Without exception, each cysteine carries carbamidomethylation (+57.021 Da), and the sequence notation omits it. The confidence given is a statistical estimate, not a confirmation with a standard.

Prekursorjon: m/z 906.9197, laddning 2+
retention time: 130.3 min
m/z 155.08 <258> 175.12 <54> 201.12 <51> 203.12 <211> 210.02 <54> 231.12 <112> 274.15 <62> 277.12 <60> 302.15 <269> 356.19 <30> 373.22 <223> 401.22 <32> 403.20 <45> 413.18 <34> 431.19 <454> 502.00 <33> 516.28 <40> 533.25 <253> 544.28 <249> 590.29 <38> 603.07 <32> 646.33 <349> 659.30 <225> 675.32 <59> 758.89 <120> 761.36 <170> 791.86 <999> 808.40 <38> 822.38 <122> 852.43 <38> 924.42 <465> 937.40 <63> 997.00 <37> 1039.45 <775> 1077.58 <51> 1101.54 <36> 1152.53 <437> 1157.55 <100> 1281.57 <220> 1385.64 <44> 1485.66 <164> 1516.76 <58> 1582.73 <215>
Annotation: 155.08 = int(PG); 175.12 = y1; 203.12 = a2; 231.12 = b2; 277.12 = int(FE); 302.15 = int(PGF); 356.19 = y3-NH3; 373.22 = y3; 431.19 = int(PGFE); 533.25 = y4; 544.28 = int(PGFEI); 646.33 = y5; 659.30 = int(PGFEID); 761.36 = y6; 791.86 = y13++; 924.42 = y7; 1039.45 = y8; 1152.53 = y9; 1281.57 = y10; 1485.66 = y12; 1582.73 = y13
Top hit: VMPGFEIDYDICPTR [secure, 99%]
Mods: only the fixed ones
Monoisotopic mass: 1811.8222 Da
Precursor mass error: +1.4 ppm
Explained intensity: 84%
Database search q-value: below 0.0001
Taxon: Caenorhabditis elegans
Precursor neutral mass: 1811.825 Da
Residues the ladder does not order: V1-M2, G4-F5, P13-T14

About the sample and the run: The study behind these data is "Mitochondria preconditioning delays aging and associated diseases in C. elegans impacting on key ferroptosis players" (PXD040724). The sample material stems from Caenorhabditis elegans. Sample conditions: material: whole worms; extract: tryptic digest of worm lysate. Protein cleavage by trypsin. Which instrument? Q Exactive.